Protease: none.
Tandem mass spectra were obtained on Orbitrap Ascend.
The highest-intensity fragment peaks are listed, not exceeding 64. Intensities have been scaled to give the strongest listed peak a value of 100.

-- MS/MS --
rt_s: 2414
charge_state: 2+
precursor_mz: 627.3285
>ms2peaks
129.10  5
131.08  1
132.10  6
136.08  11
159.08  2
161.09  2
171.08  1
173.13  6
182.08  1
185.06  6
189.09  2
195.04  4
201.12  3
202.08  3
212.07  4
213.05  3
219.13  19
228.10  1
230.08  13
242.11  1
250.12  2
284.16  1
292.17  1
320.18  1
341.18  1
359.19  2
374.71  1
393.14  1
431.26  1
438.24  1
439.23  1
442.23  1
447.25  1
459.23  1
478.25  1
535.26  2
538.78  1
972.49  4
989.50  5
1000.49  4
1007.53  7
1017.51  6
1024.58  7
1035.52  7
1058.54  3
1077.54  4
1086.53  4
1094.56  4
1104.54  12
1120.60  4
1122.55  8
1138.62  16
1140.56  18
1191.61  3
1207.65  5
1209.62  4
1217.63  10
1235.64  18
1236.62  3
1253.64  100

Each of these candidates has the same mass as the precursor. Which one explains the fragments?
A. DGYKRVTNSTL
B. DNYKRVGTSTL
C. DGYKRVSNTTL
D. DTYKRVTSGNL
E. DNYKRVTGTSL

Answer: E
For the b and y ions, the match counts are 4 for A, 9 for B, 3 for C, 3 for D and 12 for E.

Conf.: secure, 99%
Explained peaks: precursor (1253.64), y2 (219.13), y10 (1138.62), b2 (230.08), b10-H2O (1104.54), Imm-Y (136.08), b10 (1122.55), b9 (1035.52), y9 (1024.58), a9 (1007.53), b9-H2O (1017.51), y1 (132.10), b2-H2O (212.07), y10-H2O (1120.60), a10 (1094.56), y2-H2O (201.12), a2 (202.08), b2-NH3 (213.05), y4-H2O (359.19), b7²⁺ (439.23), b3 (393.14), y5 (478.25), y3 (320.18), y8²⁺ (431.26), b8-NH3²⁺ (459.23)